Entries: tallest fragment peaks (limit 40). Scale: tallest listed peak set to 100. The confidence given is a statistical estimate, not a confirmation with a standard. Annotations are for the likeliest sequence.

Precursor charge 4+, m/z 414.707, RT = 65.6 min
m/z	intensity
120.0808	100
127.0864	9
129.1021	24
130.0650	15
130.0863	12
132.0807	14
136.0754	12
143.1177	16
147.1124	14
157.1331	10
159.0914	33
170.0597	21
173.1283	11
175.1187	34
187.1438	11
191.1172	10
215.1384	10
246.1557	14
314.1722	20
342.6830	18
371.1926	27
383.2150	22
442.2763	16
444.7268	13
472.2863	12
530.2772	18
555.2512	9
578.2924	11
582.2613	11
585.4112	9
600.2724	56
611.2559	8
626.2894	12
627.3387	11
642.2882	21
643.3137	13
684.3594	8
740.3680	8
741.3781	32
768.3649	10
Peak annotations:
175.1187	y1 +R
246.1557	y2 +A
383.2150	y3 +H
530.2772	y4 +F
627.3387	y5 +P
314.1722	y5++
684.3594	y6 +G
342.6830	y6++
741.3781	y7 +G
371.1926	y7++
444.7268	y8++ +F
600.2724	b6
768.3649	b8 +PA
582.2613	b6-H2O
555.2512	b12-NH3++
740.3680	a8
120.0808	imm(F)
Best hit: GGVRDDPAFGGPFHAR
Confidence: almost certain, 99%
Modified residues: none
Molecular formula: C73H106N24O21
Monoisotopic mass: 1654.7964 Da
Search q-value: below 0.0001
Species: Mus musculus
Stretches of unproven order: G1-D6, P7-A8

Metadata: The sample was prepared from Mus musculus. Conditions of this sample: genotype: wild type. Digestion enzyme: trypsin. For these measurements the instrument was Q Exactive Plus and fragmentation was done by HCD.